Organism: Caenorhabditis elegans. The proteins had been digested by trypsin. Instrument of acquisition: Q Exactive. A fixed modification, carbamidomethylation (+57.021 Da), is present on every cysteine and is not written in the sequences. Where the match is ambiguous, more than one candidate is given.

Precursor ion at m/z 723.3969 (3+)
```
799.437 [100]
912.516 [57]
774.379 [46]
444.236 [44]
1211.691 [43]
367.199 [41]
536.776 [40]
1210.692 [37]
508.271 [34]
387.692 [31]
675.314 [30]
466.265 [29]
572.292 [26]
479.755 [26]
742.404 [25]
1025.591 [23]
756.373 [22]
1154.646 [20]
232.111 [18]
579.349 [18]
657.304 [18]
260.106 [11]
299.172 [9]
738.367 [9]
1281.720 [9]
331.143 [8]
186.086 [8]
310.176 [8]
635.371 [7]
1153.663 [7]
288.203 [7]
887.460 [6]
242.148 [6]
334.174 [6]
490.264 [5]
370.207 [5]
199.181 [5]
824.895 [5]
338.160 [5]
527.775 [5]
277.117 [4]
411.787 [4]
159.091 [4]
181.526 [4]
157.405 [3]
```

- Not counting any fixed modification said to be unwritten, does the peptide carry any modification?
  No modification to report.

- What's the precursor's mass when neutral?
  2167.169 Da, which is the difference m/z − 1.00728 multiplied by 3.

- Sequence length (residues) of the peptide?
  It contains 22 residues.

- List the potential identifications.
  CVATTAAVLAGGALIGYLVGYK 0.99

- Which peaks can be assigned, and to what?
  m/z 186.086: internal AGG
m/z 232.111: a2
m/z 242.148: internal AAV
m/z 260.106: b2
m/z 299.172: internal LAGG
m/z 310.176: y2
m/z 331.143: b3
m/z 334.174: internal IGY
m/z 367.199: y3
m/z 466.265: y4
m/z 579.349: y5
m/z 657.304: b7-H2O
m/z 675.314: b7
m/z 742.404: y6
m/z 756.373: b8-H2O
m/z 774.379: b8
m/z 799.437: y7
m/z 887.460: b9
m/z 912.516: y8
m/z 1025.591: y9
m/z 1153.663: y11
m/z 1210.692: y12
m/z 1211.691: y12 isotope
m/z 1281.720: y13

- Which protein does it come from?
  Kinesin like protein (klp-17, Q9NL51), residues 42 to 63 (not unique: other genes encoding it, 1).